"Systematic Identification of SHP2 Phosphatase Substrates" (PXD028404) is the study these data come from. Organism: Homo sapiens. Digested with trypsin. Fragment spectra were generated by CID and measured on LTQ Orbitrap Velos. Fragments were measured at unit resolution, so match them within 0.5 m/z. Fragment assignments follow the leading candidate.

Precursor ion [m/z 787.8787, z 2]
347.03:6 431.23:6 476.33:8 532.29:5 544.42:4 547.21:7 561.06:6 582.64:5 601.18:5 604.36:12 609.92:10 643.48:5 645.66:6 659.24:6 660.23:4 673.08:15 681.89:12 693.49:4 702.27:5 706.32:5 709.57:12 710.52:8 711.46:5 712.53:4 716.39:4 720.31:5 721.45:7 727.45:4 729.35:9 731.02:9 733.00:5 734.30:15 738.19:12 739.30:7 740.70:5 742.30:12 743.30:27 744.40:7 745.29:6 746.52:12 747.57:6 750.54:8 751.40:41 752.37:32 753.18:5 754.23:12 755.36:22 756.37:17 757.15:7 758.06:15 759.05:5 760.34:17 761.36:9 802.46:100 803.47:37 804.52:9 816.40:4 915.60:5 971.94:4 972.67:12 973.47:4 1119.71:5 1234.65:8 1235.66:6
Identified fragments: 476.33 y4; 547.21 y5; 604.36 y6; 802.46 y8; 915.60 y9; 972.67 y10; 1119.71 y11; 1234.65 y12; 681.89 y13^2+; 673.08 y13-18^2+; 643.48 b6-17; 755.36 b7-18; 803.47 y8 iso1; 1235.66 y12 iso1
Best candidate: VLQDM(ox)GLPTGAEGRD
Confidence: 99%
Modifications: oxidation on M5
Elemental formula: C64H107N19O25S
Calculated monoisotopic mass: 1573.7406 Da
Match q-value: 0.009
Organism: Homo sapiens
Precursor neutral mass: 1573.743 Da
Termini: one end was not made by the enzyme